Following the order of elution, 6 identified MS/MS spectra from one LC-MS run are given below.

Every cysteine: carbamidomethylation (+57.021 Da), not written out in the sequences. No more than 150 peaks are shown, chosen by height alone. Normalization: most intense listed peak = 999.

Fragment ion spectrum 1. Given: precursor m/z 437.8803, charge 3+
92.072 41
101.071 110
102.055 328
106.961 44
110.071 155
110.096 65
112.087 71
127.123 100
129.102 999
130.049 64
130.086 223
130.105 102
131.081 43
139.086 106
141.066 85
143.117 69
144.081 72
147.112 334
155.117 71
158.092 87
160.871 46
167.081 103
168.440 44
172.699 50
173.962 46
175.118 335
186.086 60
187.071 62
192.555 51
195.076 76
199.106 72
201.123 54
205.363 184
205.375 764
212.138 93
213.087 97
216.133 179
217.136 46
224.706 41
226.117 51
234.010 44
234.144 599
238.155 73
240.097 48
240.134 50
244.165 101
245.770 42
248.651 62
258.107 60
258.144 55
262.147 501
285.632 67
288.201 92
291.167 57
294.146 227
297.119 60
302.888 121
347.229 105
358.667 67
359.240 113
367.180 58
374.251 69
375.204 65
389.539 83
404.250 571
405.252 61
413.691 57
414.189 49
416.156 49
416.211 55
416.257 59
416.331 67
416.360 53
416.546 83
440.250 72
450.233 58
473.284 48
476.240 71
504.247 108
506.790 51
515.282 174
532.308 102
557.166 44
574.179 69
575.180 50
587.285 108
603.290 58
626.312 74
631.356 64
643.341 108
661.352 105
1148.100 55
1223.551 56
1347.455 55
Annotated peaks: 147.112 = y1, 234.144 = y2, 347.229 = y3, 404.250 = y4, 532.308 = y5, 661.352 = y6, 375.204 = b3, 504.247 = b4, 129.102 = y1-H2O, 130.086 = y1-NH3, 216.133 = y2-H2O, 515.282 = y5-NH3, 258.144 = y5-NH3++, 643.341 = y6-H2O, 212.138 = b2-CH4SO, 440.250 = b4-CH4SO, 587.285 = b5-CH4SO, 416.546 = precursor-CH4SO+++, 101.071 = immonium Q, 102.055 = immonium E, 130.105 = y1-H2O isotope, 217.136 = y2-H2O isotope, 405.252 = y4 isotope
Sequence: M[Oxidation]KVEM[Oxidation]EQGLSK, secure, 99%
Monoisotopic mass: 1310.6210 Da
Error: -1.5 ppm
Share of listed intensity explained: 43%
Measured neutral mass: 1310.619 Da
Residues whose order the peaks leave open: M1-V3

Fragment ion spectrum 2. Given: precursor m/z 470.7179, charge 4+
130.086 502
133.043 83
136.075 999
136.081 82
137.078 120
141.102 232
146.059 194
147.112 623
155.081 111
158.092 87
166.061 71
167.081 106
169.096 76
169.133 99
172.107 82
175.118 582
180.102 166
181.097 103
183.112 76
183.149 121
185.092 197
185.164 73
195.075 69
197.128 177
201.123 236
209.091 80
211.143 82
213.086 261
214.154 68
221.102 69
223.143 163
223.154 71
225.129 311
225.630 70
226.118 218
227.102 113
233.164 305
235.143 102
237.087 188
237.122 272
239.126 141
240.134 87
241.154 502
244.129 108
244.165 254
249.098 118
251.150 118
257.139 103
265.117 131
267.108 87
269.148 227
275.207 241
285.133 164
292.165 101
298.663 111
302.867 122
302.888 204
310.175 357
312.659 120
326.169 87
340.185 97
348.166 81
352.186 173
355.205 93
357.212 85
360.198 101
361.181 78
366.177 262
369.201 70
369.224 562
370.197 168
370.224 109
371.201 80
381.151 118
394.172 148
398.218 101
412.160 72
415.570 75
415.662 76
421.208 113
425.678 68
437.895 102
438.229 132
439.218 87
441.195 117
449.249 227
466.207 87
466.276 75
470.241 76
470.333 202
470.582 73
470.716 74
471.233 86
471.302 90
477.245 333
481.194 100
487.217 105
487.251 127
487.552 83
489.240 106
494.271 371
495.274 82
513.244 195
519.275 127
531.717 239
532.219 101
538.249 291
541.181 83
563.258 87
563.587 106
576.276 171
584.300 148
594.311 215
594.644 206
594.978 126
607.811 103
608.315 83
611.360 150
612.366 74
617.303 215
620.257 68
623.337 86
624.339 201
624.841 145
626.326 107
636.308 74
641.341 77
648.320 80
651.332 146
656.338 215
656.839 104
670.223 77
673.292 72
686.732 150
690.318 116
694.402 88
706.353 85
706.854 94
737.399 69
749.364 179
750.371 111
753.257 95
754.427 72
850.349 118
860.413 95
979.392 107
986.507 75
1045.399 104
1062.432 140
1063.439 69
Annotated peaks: 147.112 = y1, 310.175 = y2, 439.218 = y3, 576.276 = y4, 690.318 = y5, 850.349 = y6, 425.678 = y6++, 979.392 = y7, 620.257 = y9++, 244.129 = b2, 357.212 = b3, 494.271 = b4, 641.341 = b5, 754.427 = b6, 130.086 = y1-NH3, 292.165 = y2-H2O, 421.208 = y3-H2O, 673.292 = y5-NH3, 481.194 = y7-H2O++, 1062.432 = y8-CH4SO, 226.118 = b2-H2O, 227.102 = b2-NH3, 340.185 = b3-NH3, 477.245 = b4-NH3, 239.126 = b4-NH3++, 312.659 = b5-NH3++, 737.399 = b6-NH3, 369.201 = b6-NH3++, 466.276 = a4, 470.716 = precursor++++, 366.177 = internal DLH, 381.151 = internal NHE, 398.218 = internal LHF, 513.244 = internal DLHF, 541.181 = internal ECNH, 133.043 = immonium C(cam), 136.075 = immonium Y, 137.078 = immonium Y isotope, 495.274 = b4 isotope, 1063.439 = y8-CH4SO isotope
Sequence: KDLHFLM[Oxidation]ECNHEYK, secure, 99%
Monoisotopic mass: 1878.8393 Da
Error: +1.7 ppm
Share of listed intensity explained: 31%
Measured neutral mass: 1878.842 Da
Residues whose order the peaks leave open: K1-D2

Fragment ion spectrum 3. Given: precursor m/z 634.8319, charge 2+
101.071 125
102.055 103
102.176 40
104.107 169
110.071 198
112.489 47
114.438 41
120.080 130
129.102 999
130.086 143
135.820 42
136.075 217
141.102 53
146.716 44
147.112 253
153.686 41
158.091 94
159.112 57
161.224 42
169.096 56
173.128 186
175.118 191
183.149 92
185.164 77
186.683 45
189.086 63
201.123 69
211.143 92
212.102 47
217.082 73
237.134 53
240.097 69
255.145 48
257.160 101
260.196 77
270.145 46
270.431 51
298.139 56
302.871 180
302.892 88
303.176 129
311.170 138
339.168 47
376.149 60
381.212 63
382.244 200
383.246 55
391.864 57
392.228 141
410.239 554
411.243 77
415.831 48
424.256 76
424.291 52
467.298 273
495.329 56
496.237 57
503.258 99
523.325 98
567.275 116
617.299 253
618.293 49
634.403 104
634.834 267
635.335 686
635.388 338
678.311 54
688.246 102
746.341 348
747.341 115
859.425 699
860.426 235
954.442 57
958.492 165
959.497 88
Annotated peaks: 175.118 = y1, 303.176 = y3, 503.258 = y5, 617.299 = y6, 746.341 = y7, 859.425 = y8, 958.492 = y9, 311.170 = b3, 410.239 = b4, 523.325 = b5, 158.091 = y1-NH3, 392.228 = b4-H2O, 382.244 = a4, 495.329 = a5, 634.834 = precursor++, 101.071 = immonium Q, 102.055 = immonium E, 383.246 = a4 isotope, 411.243 = b4 isotope, 747.341 = y7 isotope, 860.426 = y8 isotope, 959.497 = y9 isotope
Sequence: [Gln->pyro-Glu]-QAKVLENAEGAR, secure, 99%
Monoisotopic mass: 1267.6521 Da
Error: -2.2 ppm
Share of listed intensity explained: 40%
Measured neutral mass: 1267.649 Da
Residues whose order the peaks leave open: Q1-K3, A8-E9, G10-A11

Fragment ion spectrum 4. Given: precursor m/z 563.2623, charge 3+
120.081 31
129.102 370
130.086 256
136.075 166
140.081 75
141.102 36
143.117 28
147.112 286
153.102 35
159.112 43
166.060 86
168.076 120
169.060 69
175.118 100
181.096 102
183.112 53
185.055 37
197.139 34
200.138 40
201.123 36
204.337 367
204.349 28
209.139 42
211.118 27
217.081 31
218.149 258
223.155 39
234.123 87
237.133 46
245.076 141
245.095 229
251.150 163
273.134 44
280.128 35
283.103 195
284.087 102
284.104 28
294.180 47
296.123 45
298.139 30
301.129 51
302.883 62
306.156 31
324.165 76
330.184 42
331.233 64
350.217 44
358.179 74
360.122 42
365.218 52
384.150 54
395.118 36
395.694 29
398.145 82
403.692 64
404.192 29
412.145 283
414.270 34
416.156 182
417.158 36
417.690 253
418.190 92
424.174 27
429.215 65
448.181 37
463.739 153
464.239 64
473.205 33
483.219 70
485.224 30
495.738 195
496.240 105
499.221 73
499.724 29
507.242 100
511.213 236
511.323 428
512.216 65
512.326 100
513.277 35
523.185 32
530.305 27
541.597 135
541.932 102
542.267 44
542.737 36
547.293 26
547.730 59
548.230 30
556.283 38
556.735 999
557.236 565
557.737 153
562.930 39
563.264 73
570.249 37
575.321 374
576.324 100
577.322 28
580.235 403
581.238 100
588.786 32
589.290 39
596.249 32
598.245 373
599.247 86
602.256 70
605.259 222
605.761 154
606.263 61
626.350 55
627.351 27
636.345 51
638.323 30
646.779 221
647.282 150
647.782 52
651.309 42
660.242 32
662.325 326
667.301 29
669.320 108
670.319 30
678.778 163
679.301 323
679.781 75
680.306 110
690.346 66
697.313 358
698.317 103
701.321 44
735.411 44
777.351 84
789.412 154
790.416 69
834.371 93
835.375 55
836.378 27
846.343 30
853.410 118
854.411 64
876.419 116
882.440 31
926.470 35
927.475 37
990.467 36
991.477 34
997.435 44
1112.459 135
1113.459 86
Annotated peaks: 147.112 = y1, 218.149 = y2, 331.233 = y3, 575.321 = y5, 690.346 = y6, 853.410 = y7, 990.467 = y8, 495.738 = y8++, 588.786 = y10++, 638.323 = y11++, 507.242 = y13+++, 169.060 = b2, 284.087 = b3, 129.102 = y1-H2O, 130.086 = y1-NH3, 200.138 = y2-H2O, 201.123 = y2-NH3, 414.270 = y4-CH4SO, 511.323 = y5-CH4SO, 626.350 = y6-CH4SO, 789.412 = y7-CH4SO, 926.470 = y8-CH4SO, 463.739 = y8-CH4SO++, 395.118 = b4-H2O, 136.075 = immonium Y, 464.239 = y8-CH4SO++ isotope, 496.240 = y8++ isotope, 512.326 = y5-CH4SO isotope, 576.324 = y5 isotope, 577.322 = y5 2nd isotope, 589.290 = y10++ isotope, 627.351 = y6-CH4SO isotope, 790.416 = y7-CH4SO isotope, 854.411 = y7 isotope, 927.475 = y8-CH4SO isotope, 991.477 = y8 isotope
Sequence: [Gln->pyro-Glu]-QGDEVSVHYDPM[Oxidation]IAK, probable, 90%
Monoisotopic mass: 1686.7559 Da
Error: +5.4 ppm
Share of listed intensity explained: 26%
Measured neutral mass: 1686.765 Da
Residues whose order the peaks leave open: Q1-G2, S6-V7, P11-M12

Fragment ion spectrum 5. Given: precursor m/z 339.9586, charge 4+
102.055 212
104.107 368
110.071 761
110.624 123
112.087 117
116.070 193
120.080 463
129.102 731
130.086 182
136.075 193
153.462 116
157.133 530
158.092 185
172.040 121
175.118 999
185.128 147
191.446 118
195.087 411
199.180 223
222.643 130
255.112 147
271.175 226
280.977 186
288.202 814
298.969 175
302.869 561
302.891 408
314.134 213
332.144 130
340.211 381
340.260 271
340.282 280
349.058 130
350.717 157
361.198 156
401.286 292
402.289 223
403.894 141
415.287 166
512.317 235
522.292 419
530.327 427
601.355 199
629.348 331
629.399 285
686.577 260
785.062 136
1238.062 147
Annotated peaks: 175.118 = y1, 288.202 = y2, 401.286 = y3, 530.327 = y4, 629.399 = y5, 185.128 = b2, 629.348 = b6, 158.092 = y1-NH3, 271.175 = y2-NH3, 512.317 = y4-H2O, 157.133 = a2, 601.355 = a6, 195.087 = internal HG, 332.144 = internal HGH, 102.055 = immonium E, 110.071 = immonium H, 112.087 = immonium R-NH3
Sequence: ALLHGHVVELLR, secure, 99%
Monoisotopic mass: 1355.8038 Da
Error: +1.1 ppm
Share of listed intensity explained: 46%
Measured neutral mass: 1355.805 Da
Residues whose order the peaks leave open: A1-L2, L3-H6

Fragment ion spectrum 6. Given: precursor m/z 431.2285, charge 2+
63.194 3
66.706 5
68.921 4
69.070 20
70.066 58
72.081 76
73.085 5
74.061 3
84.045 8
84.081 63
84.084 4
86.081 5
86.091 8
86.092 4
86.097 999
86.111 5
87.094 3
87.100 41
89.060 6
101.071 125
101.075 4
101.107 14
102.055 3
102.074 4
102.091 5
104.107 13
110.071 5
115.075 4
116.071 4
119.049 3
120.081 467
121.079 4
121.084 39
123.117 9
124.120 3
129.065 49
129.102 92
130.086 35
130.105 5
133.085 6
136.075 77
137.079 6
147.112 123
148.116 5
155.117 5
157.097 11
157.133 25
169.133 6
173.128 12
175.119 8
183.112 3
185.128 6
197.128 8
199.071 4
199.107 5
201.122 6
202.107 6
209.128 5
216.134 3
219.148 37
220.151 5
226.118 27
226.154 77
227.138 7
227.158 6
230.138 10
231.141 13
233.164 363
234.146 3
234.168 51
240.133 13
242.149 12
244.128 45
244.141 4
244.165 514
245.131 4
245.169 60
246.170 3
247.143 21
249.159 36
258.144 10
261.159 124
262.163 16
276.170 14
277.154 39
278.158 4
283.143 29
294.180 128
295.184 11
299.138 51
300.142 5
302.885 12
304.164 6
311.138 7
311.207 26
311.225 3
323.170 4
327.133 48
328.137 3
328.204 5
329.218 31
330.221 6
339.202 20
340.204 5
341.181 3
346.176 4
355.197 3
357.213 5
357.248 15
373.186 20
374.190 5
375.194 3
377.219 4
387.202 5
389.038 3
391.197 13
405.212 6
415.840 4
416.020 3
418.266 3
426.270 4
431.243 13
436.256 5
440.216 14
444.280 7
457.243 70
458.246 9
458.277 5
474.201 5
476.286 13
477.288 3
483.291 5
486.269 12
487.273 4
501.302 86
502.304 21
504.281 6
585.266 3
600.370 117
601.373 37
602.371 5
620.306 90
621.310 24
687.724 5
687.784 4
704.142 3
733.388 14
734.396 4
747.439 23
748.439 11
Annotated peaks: 147.112 = y1, 294.180 = y2, 457.243 = y3, 620.306 = y4, 733.388 = y5, 129.065 = b2, 242.149 = b3, 405.212 = b4, 129.102 = y1-H2O, 130.086 = y1-NH3, 276.170 = y2-H2O, 277.154 = y2-NH3, 440.216 = y3-NH3, 387.202 = b4-H2O, 101.071 = a2, 377.219 = a4, 157.133 = internal AI-CO, 185.128 = internal AI, 283.143 = internal YF-CO, 299.138 = internal YY-CO, 311.138 = internal YF, 327.133 = internal YY, 474.201 = internal YYF, 84.081 = immonium K-NH3, 86.097 = immonium L/I, 101.107 = immonium K, 120.081 = immonium F, 136.075 = immonium Y, 87.100 = immonium L/I isotope, 121.084 = immonium F isotope, 130.105 = y1-H2O isotope, 137.079 = immonium Y isotope, 148.116 = y1 isotope, 278.158 = y2-NH3 isotope, 295.184 = y2 isotope, 300.142 = internal YY-CO isotope, 328.137 = internal YY isotope, 458.246 = y3 isotope, 621.310 = y4 isotope, 734.396 = y5 isotope
Sequence: GAIYYFK, secure, 99%
Monoisotopic mass: 860.4432 Da
Error: -0.9 ppm
Share of listed intensity explained: 53%
Measured neutral mass: 860.442 Da
Residues whose order the peaks leave open: G1-A2
Probably co-isolated: LFVGSIPK (2+, m/z 430.76): 244.165 = y2, 261.159 = b2, 357.248 = y3, 444.280 = y4, 501.302 = y5, 504.281 = b5, 600.370 = y6, 747.439 = y7

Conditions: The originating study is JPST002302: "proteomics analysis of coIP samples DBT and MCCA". Source species: Mus musculus. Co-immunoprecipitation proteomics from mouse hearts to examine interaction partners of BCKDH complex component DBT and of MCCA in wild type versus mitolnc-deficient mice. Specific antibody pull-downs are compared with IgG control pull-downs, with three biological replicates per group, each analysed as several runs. Recorded for this sample: treatment: anti-MCCA antibody pull-down. Enzymatic digestion was performed using trypsin. Fragment spectra were generated by HCD and measured on Q Exactive.